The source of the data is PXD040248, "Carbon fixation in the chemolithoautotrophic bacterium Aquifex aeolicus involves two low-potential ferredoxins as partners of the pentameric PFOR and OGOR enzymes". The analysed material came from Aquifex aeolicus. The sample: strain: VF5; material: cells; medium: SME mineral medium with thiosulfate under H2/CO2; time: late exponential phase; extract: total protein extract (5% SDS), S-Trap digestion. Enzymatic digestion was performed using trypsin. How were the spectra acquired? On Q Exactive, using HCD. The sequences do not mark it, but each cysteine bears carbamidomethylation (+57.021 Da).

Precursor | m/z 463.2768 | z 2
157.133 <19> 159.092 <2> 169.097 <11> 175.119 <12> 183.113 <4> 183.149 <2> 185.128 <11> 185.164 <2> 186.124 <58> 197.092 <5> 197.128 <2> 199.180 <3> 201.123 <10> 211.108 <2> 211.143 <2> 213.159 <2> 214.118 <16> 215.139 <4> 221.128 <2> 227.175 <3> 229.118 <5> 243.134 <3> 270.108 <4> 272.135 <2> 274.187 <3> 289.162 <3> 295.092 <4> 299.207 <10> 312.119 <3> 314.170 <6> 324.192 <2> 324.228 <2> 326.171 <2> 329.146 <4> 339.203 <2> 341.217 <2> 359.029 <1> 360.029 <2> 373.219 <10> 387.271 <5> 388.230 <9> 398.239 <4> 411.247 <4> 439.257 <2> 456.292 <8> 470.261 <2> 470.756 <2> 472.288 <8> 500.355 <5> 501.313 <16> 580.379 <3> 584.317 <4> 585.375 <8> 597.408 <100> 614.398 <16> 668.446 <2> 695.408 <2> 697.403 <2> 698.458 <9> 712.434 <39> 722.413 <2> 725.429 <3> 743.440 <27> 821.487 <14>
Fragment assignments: y1 +R 175.119; y2 +V 274.187; y3 +L 387.271; y4 +L 500.355; y5 +P 597.408; y5²⁺ 299.207; y6 +D 712.434; b2 +NV 214.118; b3 +D 329.146; y5-NH3 580.379; y6-NH3 695.408; b2-NH3 197.092; b3-NH3 312.119; a2 186.124; internal PL-CO 183.149; internal LV-CO 185.164; internal LL-CO 199.180; internal PL 211.143; internal LV 213.159; internal LL 227.175; internal PLL 324.228; internal DPL 326.171; internal DPLL 439.257
Proposed peptide: NVDPLLVR
Match probability: 99%
Mods: none | Theoretical neutral mass: 924.5393 Da | Precursor error: -0.2 ppm | Protein: Phosphate import ATP-binding protein PstB (pstB, O67154) | Location: 83-90 | Order taken from the database: N1-V2